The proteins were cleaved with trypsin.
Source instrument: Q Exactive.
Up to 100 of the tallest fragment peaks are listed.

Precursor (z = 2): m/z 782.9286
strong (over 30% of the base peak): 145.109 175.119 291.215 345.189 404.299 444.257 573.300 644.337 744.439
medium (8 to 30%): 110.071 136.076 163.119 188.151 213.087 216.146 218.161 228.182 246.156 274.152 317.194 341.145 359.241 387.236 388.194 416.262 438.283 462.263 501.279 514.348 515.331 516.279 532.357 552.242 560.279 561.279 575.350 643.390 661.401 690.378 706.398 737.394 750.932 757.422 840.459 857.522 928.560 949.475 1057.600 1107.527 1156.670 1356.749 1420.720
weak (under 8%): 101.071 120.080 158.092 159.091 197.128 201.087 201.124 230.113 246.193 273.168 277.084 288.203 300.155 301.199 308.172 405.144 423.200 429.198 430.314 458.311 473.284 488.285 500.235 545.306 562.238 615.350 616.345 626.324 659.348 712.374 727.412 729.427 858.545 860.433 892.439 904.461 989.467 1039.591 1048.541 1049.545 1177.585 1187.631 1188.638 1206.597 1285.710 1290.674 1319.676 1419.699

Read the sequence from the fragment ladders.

The precursor ion (m/z 782.9286, charge 2+) has a neutral mass of 1563.843 Da.

We read the y series from the C-terminus, starting from water plus a proton (19.018):
y1 291.215: +272.197 = K(+144.10)
y2 404.299: +113.084 = L/I
y3 532.357: +128.058 = Q
y4 661.401: +129.044 = E
How far from the last y ion to MH+? 903.45 = a gap of unknown composition

b fragments, read from the N-terminus, starting with one proton (1.007):
b1 216.146: +215.139 = A with the terminal +144.10
b2 345.189: +129.043 = E
b3 444.257: +99.068 = V
b4 573.300: +129.043 = E
b5 644.337: +71.037 = A
b6 757.422: +113.085 = L/I
b7 904.461: +147.039 = M(+15.99)

Peptide match [iTRAQ4plex]-AEVEAIM[Oxidation]EQLK[iTRAQ4plex]; calc. mass 1563.842 Da. These steps cannot tell L from I.

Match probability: 99%
Interpreted peaks: imm(Q) at 101.071 | tag ion at 145.109 | a1 at 188.151 | EA internal at 201.087 | b1 at 216.146 | M[Oxidation]E internal at 277.084 | y1 at 291.215 | VEA internal at 300.155 | a2 at 317.194 | b2 at 345.189 | y2 at 404.299 | M[Oxidation]EQ internal at 405.144 | a3 at 416.262 | EVEA internal at 429.198 | b3 at 444.257 | y3-18 at 514.348 | y3-17 at 515.331 | y3 at 532.357 | a4 at 545.306 | b4 at 573.300 | a5 at 616.345 | b5-18 at 626.324 | y4-18 at 643.390 | b5 at 644.337 | y4 at 661.401 | a6 at 729.427 | y5-64 at 744.439 | prec-64^2 at 750.932 | b6 at 757.422 | b7-64 at 840.459 | y6-64 at 857.522 | b7 at 904.461 | y7-64 at 928.560 | y8-64 at 1057.600 | y9-64 at 1156.670 | y10-64 at 1285.710